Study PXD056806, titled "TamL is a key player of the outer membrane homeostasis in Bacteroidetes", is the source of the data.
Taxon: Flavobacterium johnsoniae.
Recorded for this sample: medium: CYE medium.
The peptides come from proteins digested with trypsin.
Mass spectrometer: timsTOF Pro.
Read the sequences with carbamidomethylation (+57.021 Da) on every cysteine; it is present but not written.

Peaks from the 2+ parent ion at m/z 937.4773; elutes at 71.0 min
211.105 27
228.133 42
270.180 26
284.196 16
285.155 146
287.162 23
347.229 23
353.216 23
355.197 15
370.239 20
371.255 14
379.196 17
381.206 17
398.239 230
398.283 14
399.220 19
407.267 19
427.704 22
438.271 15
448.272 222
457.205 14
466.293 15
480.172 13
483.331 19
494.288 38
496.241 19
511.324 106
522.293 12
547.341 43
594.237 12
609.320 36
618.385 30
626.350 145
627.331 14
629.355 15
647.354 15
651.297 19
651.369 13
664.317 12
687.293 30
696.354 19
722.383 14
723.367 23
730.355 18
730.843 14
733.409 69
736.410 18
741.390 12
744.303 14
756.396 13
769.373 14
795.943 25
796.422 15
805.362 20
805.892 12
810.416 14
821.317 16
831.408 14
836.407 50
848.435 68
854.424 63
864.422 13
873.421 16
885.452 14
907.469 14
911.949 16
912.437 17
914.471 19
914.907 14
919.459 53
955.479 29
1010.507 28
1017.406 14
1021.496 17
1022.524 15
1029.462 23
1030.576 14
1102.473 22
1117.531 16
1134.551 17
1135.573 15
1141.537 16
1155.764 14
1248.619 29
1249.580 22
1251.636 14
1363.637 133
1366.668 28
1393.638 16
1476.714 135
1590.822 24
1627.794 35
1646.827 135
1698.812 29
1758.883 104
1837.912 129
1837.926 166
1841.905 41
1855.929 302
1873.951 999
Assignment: NLGILDNNTADDAVTTVK, probability 99%
PTMs: none; Elemental formula: C78H132N22O31; Share of listed intensity explained: 62%; Bond coverage: 14 of 17; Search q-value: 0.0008; Protein: Outer membrane receptor proteins, mostly Fe transport (SAMN05444388_101690, A0A1M5H4G5); Specificity: one end was not made by the enzyme; Order taken from the database: N1-L2, T16-K18
Peak annotations: 1873.95 precursor, 398.24 b4, 448.27 y4, 285.16 b3, 626.35 b6, 1476.71 y14, 1646.83 y16, 1363.64 y13, 511.32 b5, 733.41 y7, 848.44 y8, 854.42 b8, 919.46 y9, 547.34 y5, 228.13 b2, 494.29 b5-17, 609.32 b6-17, 618.39 y6, 1248.62 y12, 955.48 b9, 211.11 b2-17, 723.37 b7-17, 347.23 y3, 483.33 a5, 399.22 internal GILD, 730.36 y14-17^2, 381.21 b4-17, 1134.55 y11, 284.20 internal LGI, 1141.54 b11, 1117.53 y11-17, 457.21 internal LDNN, 831.41 y8-17, 722.38 b7-18